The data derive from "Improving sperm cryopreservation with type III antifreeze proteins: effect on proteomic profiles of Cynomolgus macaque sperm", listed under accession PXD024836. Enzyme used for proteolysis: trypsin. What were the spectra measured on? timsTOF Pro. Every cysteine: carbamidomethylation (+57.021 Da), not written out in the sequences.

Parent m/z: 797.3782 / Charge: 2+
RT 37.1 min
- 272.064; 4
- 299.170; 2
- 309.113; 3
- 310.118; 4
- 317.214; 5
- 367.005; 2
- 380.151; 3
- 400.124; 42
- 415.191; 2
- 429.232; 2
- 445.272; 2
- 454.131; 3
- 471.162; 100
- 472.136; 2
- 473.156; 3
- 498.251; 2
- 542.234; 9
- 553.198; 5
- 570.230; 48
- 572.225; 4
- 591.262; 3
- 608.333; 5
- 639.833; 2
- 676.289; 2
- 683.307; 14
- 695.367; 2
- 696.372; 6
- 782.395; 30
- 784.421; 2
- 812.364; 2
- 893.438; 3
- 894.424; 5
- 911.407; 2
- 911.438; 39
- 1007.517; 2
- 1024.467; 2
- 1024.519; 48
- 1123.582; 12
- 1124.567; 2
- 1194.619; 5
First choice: (pyro)-QCQAVIESSYQVAK
Estimated confidence: confident, 99%
Lower-ranked matches: none found
PTMs: cyclisation to pyroglutamate on the N-terminus
Explained intensity: 89%
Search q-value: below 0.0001
Measured neutral mass: 1592.742 Da
Residues whose order the peaks leave open: Q1-C2, V12-K14
Assignments: 272.064 = b2, 299.170 = QAV internal, 317.214 = y3, 400.124 = b3, 429.232 = VIES internal, 445.272 = y4, 454.131 = b4-NH3, 471.162 = b4, 542.234 = a5, 553.198 = b5-NH3, 570.230 = b5, 608.333 = y5, 683.307 = b6, 695.367 = y6, 782.395 = y7, 812.364 = b7, 893.438 = y8-H2O, 894.424 = y8-NH3, 911.438 = y8, 1024.519 = y9, 1123.582 = y10, 1194.619 = y11